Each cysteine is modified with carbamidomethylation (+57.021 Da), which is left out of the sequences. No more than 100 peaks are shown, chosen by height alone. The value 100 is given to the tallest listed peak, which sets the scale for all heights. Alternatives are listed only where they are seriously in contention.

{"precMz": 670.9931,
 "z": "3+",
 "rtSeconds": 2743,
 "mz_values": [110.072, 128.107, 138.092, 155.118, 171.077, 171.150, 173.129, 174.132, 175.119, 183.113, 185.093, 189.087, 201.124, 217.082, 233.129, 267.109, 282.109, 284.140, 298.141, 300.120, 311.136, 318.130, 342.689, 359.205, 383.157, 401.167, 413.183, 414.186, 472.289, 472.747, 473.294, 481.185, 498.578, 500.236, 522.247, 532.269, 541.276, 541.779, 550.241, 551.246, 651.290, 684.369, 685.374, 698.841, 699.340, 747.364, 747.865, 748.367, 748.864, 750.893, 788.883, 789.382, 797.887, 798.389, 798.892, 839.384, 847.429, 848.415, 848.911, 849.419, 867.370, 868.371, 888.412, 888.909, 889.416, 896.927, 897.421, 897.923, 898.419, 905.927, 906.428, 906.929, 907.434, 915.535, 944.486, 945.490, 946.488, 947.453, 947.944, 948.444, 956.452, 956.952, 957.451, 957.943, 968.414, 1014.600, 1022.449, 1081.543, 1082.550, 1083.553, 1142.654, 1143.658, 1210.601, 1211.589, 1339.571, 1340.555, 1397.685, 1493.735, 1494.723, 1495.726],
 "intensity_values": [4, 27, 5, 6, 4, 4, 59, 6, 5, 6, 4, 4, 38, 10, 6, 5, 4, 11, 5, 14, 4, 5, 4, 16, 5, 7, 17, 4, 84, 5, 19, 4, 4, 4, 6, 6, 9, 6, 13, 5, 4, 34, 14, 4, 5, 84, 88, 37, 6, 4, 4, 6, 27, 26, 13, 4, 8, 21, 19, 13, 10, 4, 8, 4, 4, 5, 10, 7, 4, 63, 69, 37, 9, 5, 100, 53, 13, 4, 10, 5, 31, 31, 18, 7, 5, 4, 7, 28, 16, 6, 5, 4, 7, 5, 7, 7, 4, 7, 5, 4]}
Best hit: VTN(deam)TTPWEHPYPDLPSR 99%
Mods: deamidation on N3
Calculated monoisotopic mass: 2009.9483 Da
Precursor mass error: +4.6 ppm
Cleavages seen: 14 of 16
Precursor neutral mass: 2009.957 Da
Residues whose order the peaks leave open: P12-D13, P15-S16
Fragment assignments: imm. H (110.072), a2 (173.129), a2 iso1 (174.132), y1 (175.119), b2-H2O (183.113), internal PS (185.093), internal TN(deam)-CO (189.087), b2 (201.124), internal TN(deam) (217.082), internal EH (267.109), internal PW (284.140), b3-H2O (298.141), internal TN(deam)T-H2O (300.120), internal TN(deam)T (318.130), y6(2+) (342.689), y3 (359.205), internal PWE (413.183), internal PWE iso1 (414.186), y4 (472.289), y8(2+) (472.747), y4 iso1 (473.294), b5-H2O (500.236), y9-H2O(2+) (532.269), y9(2+) (541.276), y9(2+) iso1 (541.779), internal PWEH (550.241), internal PWEH iso1 (551.246), y6 (684.369), y6 iso1 (685.374), y11(2+) (698.841), y11(2+) iso1 (699.340), y12(2+) (747.364), y12(2+) iso1 (747.865), y12(2+) iso2 (748.367), y12(2+) iso3 (748.864), y13-H2O(2+) (788.883), y13-NH3(2+) (789.382), y13(2+) (797.887), y13(2+) iso1 (798.389), y13(2+) iso2 (798.892), y7 (847.429), y14(2+) (848.415), y14(2+) iso1 (848.911), y14(2+) iso2 (849.419), y15-H2O(2+) (896.927), y15-NH3(2+) (897.421), y15-NH3(2+) iso1 (897.923), y15-NH3(2+) iso2 (898.419), y15(2+) (905.927), y15(2+) iso1 (906.428), y15(2+) iso2 (906.929), y15(2+) iso3 (907.434), y8 (944.486), y8 iso1 (945.490), y8 iso2 (946.488), y16-H2O(2+) (947.453), y16-NH3(2+) (947.944), y16-NH3(2+) iso1 (948.444), y16(2+) (956.452), y16(2+) iso1 (956.952), y16(2+) iso2 (957.451), y9 (1081.543), y9 iso1 (1082.550), y9 iso2 (1083.553), y10 (1210.601), y12 (1493.735)

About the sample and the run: Origin (species): Homo sapiens. The digesting enzyme was trypsin. Acquired with HCD fragmentation.